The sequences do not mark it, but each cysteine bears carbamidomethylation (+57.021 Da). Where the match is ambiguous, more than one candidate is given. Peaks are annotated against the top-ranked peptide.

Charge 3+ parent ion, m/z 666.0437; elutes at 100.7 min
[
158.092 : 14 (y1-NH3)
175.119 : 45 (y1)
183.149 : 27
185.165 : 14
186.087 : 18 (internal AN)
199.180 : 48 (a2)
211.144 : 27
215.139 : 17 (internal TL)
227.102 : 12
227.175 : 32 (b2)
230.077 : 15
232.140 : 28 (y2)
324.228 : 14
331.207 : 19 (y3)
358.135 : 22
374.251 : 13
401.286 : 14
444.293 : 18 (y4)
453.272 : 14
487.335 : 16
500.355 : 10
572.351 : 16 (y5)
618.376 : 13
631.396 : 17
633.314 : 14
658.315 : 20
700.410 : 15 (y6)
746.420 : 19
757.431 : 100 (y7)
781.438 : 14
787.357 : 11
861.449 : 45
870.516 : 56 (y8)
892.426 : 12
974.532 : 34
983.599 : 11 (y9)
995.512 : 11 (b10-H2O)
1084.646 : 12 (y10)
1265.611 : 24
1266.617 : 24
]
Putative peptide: IIAANTEAQTLLGQQIVGR, 0.99
Formula: C86H150N26O28
Calculated monoisotopic mass: 1995.1113 Da
Precursor error: -1.0 ppm
Explained intensity: 51%
Species: Ruegeria pomeroyi
Order not shown by the fragments: A3-Q9

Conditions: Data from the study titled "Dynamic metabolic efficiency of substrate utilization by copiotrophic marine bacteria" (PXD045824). Species listed for the study: Alteromonas macleodii and Ruegeria pomeroyi DSS-3. The sample: strain: DSS-3; material: cells; medium: glucose + acetate. The enzyme used for digestion was trypsin. Recorded on Orbitrap Fusion.